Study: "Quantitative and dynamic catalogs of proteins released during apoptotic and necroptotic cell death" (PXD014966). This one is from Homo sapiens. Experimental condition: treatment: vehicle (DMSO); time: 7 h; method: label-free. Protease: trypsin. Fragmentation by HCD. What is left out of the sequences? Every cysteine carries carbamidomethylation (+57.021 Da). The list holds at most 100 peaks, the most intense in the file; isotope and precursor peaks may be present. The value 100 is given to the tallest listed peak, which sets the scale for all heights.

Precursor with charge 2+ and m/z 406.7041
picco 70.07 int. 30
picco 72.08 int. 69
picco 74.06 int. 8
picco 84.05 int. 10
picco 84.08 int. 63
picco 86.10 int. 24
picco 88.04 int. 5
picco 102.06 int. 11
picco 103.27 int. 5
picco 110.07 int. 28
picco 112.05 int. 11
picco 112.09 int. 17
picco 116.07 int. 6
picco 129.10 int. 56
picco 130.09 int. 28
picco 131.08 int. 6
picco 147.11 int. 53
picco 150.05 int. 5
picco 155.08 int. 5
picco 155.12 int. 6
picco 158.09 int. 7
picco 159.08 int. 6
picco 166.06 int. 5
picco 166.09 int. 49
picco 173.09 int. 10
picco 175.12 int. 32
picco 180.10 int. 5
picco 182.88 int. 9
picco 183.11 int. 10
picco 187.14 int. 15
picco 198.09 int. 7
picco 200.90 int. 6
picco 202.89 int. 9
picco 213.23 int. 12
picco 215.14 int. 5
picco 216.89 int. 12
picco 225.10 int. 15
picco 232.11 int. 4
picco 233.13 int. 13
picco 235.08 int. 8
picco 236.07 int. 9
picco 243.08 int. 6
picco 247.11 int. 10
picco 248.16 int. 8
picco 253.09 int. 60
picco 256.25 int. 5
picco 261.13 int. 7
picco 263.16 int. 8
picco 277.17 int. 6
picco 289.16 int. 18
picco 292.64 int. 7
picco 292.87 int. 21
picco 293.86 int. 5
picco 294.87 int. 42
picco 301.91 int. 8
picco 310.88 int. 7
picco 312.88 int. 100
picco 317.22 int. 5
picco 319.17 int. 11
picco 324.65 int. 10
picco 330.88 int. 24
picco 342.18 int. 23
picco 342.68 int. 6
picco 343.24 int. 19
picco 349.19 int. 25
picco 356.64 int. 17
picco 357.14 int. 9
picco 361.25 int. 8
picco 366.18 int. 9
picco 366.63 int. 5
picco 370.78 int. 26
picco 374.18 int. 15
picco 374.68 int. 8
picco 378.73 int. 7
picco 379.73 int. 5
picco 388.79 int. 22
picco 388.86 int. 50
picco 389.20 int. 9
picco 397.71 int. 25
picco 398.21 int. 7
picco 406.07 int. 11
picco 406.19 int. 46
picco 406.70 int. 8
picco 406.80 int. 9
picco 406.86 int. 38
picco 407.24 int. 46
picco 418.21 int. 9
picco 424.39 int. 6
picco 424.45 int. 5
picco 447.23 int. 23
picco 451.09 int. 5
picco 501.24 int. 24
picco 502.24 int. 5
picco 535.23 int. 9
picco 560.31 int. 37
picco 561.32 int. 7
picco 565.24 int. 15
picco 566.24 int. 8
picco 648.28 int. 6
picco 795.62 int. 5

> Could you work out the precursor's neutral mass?
811.394 Da = 2 × (m/z − 1.00728).

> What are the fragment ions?
175.12 y1 | 319.17 y3 | 447.23 y4 | 560.31 y5 | 349.19 y6^2+ | 253.09 b2 | 366.18 b3 | 158.09 y1-NH3 | 235.08 b2-H2O | 88.04 a1 | 225.10 a2 | 84.05 immonium Q-NH3 | 86.10 immonium L/I | 110.07 immonium H | 112.09 immonium R-NH3 | 561.32 y5 isotope

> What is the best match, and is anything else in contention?
DHLQSGR (0.98)

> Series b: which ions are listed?
b2 and b3.

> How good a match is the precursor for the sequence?
Compared with the calculated m/z (406.7041), the error amounts to 0.0 ppm.